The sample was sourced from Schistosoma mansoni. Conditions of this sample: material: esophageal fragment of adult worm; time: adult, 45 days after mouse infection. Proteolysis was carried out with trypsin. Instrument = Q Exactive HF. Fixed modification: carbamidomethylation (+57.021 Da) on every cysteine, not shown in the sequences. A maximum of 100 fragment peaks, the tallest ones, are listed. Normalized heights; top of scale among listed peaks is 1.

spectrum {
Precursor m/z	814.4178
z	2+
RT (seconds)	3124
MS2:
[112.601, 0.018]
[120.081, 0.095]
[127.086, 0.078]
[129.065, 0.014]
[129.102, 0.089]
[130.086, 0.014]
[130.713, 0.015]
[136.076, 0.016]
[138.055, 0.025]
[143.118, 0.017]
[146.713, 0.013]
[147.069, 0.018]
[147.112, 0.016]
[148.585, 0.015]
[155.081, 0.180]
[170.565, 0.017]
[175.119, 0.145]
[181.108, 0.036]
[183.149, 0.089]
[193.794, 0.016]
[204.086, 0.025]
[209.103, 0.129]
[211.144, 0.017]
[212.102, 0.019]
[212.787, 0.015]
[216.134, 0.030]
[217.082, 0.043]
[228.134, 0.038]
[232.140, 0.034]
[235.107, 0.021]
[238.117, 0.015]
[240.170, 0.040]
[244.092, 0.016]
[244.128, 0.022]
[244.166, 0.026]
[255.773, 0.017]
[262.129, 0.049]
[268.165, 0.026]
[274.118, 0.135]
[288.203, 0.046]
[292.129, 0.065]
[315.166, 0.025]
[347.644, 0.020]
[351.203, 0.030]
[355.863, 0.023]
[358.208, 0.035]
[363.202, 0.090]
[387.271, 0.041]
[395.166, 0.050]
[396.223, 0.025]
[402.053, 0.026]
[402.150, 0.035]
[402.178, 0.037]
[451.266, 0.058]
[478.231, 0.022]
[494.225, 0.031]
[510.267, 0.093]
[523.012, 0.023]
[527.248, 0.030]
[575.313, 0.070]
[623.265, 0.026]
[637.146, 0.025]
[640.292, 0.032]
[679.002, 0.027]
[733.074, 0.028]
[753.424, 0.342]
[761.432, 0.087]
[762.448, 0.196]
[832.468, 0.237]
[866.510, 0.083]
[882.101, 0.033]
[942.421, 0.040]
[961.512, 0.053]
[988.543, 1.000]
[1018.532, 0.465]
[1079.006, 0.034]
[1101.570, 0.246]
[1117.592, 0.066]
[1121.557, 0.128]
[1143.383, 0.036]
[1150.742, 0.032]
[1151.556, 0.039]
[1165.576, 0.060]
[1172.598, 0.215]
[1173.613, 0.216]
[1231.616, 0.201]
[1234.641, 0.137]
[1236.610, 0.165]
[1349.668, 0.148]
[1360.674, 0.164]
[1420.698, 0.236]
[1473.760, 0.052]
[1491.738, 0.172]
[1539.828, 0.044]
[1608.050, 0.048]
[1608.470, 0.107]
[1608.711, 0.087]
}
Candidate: GPIENEPEPTIYIR
Posterior probability: 0.99
Precursor mass error: -2.6 ppm
Explained intensity: 30%
Bond coverage: 9 of 13
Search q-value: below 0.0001
Protein's organism: Schistosoma mansoni
Neutral mass: 1626.821 Da
Residues the ladder does not order: G1-P2, P7-E8, P9-I11
Marked peaks: a2 127.086, immonium Y 136.076, b2 155.081, y1 175.119, a3 240.170, b3 268.165, y2 288.203, y3 451.266, b5-NH3 494.225, b6-NH3 623.265, b6 640.292, y6 762.448, y8 988.543, y9 1117.592, y10 1231.616, y11 1360.674, y12 1473.760
Probable second peptide in the scan: FSGVAM(+15.99)GEACTIVLR (2+, m/z 813.90): b2 235.107, b3 292.129, y3 387.271, y6 761.432, y7 832.468, y8 961.512, y9 1018.532, y10 1165.576, y11 1236.610